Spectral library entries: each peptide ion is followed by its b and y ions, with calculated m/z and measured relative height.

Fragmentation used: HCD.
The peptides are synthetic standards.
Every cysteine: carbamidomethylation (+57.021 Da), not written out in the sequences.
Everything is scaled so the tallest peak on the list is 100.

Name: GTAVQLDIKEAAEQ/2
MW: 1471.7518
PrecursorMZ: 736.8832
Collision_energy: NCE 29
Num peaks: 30
147.076 100 y1
159.076 6 b2
230.114 52 b3
276.119 18 y2
329.182 44 b4
347.156 9 y3
418.193 4 y4
457.241 15 b5
528.290 4 b10²⁺
547.236 6 y5
570.325 14 b6
572.796 2 y10²⁺
599.327 8 b12²⁺
622.330 3 y11²⁺
663.849 2 b13²⁺
675.331 44 y6
685.352 14 b7
708.372 2 y13²⁺
788.415 36 y7
798.436 22 b8
903.442 61 y8
926.531 2 b9
1016.526 64 y9
1055.573 9 b10
1126.610 28 b11
1144.584 48 y10
1197.647 20 b12
1243.653 9 y11
1314.690 2 y12
1326.690 15 b13

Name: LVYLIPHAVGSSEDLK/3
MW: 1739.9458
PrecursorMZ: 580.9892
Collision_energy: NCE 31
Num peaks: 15
147.113 63 y1
213.160 47 b2
260.197 25 y2
376.223 10 b3
521.762 28 y10²⁺
570.288 100 y11²⁺
591.298 14 y5
626.830 26 y12²⁺
683.372 16 y13²⁺
683.872 16 b13²⁺
764.904 50 y14²⁺
814.438 15 y15²⁺
834.420 12 y8
905.457 18 y9
1139.569 33 y11

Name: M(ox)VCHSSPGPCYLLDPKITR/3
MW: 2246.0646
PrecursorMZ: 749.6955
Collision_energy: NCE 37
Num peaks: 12
175.119 27 y1
307.703 12 y5²⁺
389.251 6 y3
407.142 6 b3
517.346 6 y4
614.398 100 y5
718.265 11 b6
729.425 11 y6
842.509 11 y7
872.339 17 b8
955.594 10 y8
1118.657 6 y9